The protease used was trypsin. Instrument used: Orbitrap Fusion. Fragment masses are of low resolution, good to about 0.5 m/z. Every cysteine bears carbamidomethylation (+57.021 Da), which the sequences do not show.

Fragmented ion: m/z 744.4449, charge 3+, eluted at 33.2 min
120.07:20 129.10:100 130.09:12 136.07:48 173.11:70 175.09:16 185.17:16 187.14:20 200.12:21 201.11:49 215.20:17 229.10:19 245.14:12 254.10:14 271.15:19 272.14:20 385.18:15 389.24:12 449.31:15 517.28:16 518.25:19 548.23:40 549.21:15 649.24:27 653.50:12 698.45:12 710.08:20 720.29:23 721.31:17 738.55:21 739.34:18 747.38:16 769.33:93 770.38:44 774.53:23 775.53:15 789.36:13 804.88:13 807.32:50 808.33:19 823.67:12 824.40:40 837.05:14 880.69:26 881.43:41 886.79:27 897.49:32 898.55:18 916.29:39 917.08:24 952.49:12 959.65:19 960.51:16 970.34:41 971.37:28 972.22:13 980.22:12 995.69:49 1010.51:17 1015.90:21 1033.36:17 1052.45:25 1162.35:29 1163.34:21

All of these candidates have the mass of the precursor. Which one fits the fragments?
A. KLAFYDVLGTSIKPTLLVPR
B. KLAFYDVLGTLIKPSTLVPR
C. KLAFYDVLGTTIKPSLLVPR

Answer: B

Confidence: firm, 99%
Peak assignments: 120.07 = imm. F | 136.07 = imm. Y | 175.09 = y1+ | 254.10 = y2-H2O+ | 272.14 = y2+ | 385.18 = y7++ | 449.31 = y8++ | 720.29 = b6-H2O+ | 747.38 = y14++ | 769.33 = y7+ | 770.38 = y7+ iso1 | 804.88 = y15++ | 824.40 = b15++ | 886.79 = y16++ | 897.49 = y8+ | 898.55 = y8+ iso1 | 995.69 = y18++ | 1010.51 = y9+ | 1052.45 = y19++